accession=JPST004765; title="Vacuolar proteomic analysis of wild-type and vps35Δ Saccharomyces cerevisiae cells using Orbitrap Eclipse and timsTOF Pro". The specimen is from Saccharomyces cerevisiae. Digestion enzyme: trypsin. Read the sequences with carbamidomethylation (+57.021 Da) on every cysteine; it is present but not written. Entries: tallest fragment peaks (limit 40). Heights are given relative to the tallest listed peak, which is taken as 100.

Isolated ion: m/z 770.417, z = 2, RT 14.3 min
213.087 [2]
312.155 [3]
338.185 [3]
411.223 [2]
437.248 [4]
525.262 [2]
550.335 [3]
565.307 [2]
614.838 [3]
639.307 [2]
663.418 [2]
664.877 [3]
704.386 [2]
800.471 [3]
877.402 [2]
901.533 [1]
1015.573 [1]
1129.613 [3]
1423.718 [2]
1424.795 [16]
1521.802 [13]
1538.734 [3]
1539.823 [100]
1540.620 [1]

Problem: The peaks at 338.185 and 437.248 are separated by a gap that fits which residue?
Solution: With a residue mass of 99.068, valine (V) matches the gap of 99.063.

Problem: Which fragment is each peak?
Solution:
y2 338.185
y3 437.248
y4 550.335
y5 663.418
y6 800.471
y7 901.533
y8 1015.573
y9 1129.613
y9++ 565.307
y10++ 614.838
y12 1424.795
b2 213.087
b3 312.155
b4 411.223
b5 525.262
b6 639.307
b8 877.402
y12-NH3++ 704.386
parent 1539.823

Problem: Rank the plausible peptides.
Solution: DPVVNNTHIIVYR
Assignment confidence: confident, 99%

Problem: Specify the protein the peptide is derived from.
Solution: Inorganic phosphate transporter PHO86 (PHO86, P46956), residues 176 to 188.

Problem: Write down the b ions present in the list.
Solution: b2, b3, b4, b5, b6 and b8.

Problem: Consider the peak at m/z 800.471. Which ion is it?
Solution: It is y6 at m/z 800.471: the last 6 residues (HIIVYR), charge 1+.

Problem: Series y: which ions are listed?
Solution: y2, y3, y4, y5, y6, y7, y8, y9, y10 and y12.